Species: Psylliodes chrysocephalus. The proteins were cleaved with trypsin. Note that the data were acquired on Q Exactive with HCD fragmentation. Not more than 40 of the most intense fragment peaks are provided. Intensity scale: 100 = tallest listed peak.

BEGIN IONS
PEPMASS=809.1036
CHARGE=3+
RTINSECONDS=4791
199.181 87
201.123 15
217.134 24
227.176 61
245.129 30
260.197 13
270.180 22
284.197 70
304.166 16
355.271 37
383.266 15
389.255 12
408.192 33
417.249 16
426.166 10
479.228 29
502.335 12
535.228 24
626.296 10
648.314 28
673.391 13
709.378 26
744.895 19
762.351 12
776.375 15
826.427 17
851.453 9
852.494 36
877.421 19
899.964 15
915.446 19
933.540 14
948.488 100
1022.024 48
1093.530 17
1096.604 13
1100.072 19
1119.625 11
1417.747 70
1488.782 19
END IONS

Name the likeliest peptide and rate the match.
1) ILGVFPFYAPSHYFLGNELLK (very strong, 99%)

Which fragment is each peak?
| m/z | ion |
|---|---|
| 199.181 | a2 |
| 217.134 | int(FP-CO) |
| 227.176 | b2 |
| 245.129 | int(FP) |
| 260.197 | y2 |
| 270.180 | int(LGV) |
| 284.197 | b3 |
| 304.166 | int(GVF) |
| 355.271 | y3-H2O |
| 383.266 | b4 |
| 408.192 | int(PFY) |
| 417.249 | int(LGVF) |
| 479.228 | int(PFYA) |
| 535.228 | int(SHYF) |
| 673.391 | y6 |
| 709.378 | y12++ |
| 744.895 | y13++ |
| 826.427 | y14++ |
| 899.964 | y15++ |
| 933.540 | y8 |
| 948.488 | y16++ |
| 1022.024 | y17++ |
| 1096.604 | y9 |
| 1100.072 | y19++ |
| 1417.747 | y12 |
| 1488.782 | y13 |